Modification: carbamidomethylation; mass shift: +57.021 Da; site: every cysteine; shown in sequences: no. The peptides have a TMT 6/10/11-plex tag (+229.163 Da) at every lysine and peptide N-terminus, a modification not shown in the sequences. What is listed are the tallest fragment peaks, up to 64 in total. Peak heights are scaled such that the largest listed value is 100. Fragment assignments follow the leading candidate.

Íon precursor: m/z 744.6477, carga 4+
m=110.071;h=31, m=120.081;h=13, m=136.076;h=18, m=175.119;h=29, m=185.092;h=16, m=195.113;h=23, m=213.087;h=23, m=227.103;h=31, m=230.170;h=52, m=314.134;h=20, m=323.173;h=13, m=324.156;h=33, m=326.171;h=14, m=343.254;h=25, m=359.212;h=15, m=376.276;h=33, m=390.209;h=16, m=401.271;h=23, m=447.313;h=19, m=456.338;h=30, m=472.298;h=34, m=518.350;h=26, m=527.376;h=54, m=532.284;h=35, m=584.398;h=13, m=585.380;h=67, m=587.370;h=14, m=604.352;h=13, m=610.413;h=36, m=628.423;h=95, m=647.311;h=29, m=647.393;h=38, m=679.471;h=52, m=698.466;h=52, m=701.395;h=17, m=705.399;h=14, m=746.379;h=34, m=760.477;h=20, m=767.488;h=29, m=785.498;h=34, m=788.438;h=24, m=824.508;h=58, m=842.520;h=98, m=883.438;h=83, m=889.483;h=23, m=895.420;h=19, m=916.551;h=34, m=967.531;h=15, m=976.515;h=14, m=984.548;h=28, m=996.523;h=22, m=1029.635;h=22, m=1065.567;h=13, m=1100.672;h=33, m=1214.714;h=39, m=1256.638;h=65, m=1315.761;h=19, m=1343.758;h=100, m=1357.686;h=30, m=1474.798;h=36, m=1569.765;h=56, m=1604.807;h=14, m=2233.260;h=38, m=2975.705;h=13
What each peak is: imm(H) (110.07), imm(Y) (136.08), y1 (175.12), internal-PD-CO (185.09), internal-PP (195.11), internal-PD (213.09), internal-PE (227.10), tag ion (230.17), internal-PDT (314.13), y6²⁺ (324.16), internal-PEV (326.17), b1 (359.21), b2 (472.30), y5 (532.28), b3 (585.38), y6 (647.31), b4 (698.47), y7 (746.38), b5-H2O (767.49), b5 (785.50), b6-H2O (824.51), b6 (842.52), y8 (883.44), y9 (996.52), y11 (1256.64), y12 (1357.69), y14 (1569.77)
Assignment: ELLLSGPPEVAAPDTPYLHVDSAAQR (almost certain)
PTMs: only the fixed ones
Calculated monoisotopic mass: 2974.5603 Da
Precursor mass error: +0.5 ppm
Cleavages seen: 15 of 25
Protein: Transforming acidic coiled-coil-containing protein 2 (TACC2, O95359)
Protein positions: 1221-1246
Observed mass: 2974.562 Da
Stretches of unproven order: P7-A12, P13-D14, P16-Y17, S22-Q25

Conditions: The sample material stems from Homo sapiens. Conditions of this sample: material: esophageal biopsy; multiplexed: Barrett's esophagus, paired adjacent normal and non-Barrett's control biopsies. The protein sample was treated with trypsin for digestion. Which instrument? Q Exactive HF-X. The peak lists were processed by MaxQuant, which moves fragments of known charge to their 1+ m/z.